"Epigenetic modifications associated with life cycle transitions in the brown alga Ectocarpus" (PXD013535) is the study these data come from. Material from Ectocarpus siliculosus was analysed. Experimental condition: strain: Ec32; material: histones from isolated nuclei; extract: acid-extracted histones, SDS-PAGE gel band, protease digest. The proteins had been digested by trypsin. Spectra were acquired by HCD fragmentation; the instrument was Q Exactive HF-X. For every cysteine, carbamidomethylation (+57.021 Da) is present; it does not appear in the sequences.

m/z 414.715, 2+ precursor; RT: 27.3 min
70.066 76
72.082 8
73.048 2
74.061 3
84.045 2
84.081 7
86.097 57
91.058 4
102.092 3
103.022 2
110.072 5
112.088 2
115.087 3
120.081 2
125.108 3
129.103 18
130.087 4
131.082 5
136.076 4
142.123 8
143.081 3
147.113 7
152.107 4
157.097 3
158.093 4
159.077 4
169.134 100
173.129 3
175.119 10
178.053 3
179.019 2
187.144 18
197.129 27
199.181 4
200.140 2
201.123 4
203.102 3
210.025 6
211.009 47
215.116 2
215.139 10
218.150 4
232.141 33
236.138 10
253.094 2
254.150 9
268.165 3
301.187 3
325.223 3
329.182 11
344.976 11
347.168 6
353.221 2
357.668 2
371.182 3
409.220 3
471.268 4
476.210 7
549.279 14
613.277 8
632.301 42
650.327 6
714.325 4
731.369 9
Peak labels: 70.066 = imm(P) | 72.082 = imm(V) | 84.045 = imm(E-H2O) | 112.088 = imm(R-NH3) | 129.103 = internal VG-CO | 157.097 = internal VG | 158.093 = y1-NH3 | 169.134 = a2 | 175.119 = y1 | 197.129 = b2 | 215.116 = y2-NH3 | 232.141 = y2 | 236.138 = b3-H2O | 254.150 = b3 | 325.223 = a4 | 347.168 = y3 | 353.221 = b4 | 476.210 = y4 | 632.301 = y6 | 731.369 = y7
Sequence: PVGVEDGR
Confidence: confident
Modifications: none | Molecular formula: C34H57N11O13 | Theoretical neutral mass: 827.4137 Da | Bonds covered: 7 of 7 | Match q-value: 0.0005 | From protein: Inositol 2-dehydrogenase (Esi_0022_0162, D8LIK6) | Location: 305-312 | Organism: Ectocarpus siliculosus | Observed mass: 827.415 Da | Specificity: one end was not made by the enzyme | Order not fixed by the main ion series: none